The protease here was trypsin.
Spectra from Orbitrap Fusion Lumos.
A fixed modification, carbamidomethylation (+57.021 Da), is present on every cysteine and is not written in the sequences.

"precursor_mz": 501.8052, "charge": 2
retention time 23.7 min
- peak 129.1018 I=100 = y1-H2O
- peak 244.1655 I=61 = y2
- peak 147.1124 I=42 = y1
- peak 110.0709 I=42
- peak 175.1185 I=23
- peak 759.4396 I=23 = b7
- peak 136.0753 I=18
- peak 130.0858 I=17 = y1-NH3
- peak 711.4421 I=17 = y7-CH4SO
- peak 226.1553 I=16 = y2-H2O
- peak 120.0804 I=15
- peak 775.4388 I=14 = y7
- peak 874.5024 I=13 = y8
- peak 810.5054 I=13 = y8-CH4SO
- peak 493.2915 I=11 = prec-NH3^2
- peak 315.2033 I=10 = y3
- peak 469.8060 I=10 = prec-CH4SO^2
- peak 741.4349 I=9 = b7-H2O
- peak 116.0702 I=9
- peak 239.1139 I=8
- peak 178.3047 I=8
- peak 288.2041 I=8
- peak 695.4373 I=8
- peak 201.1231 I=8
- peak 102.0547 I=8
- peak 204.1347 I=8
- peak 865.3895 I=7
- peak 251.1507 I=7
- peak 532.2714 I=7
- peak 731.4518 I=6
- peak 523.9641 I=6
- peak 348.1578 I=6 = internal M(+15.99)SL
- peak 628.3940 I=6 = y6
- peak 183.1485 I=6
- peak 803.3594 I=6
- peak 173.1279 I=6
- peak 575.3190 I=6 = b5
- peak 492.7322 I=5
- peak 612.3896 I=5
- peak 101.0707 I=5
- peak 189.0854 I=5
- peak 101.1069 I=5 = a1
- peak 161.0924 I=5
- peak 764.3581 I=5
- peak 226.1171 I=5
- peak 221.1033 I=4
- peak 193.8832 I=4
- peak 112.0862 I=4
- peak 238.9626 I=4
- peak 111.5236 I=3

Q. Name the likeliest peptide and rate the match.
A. KVM(+15.99)SLLAPK (0.98)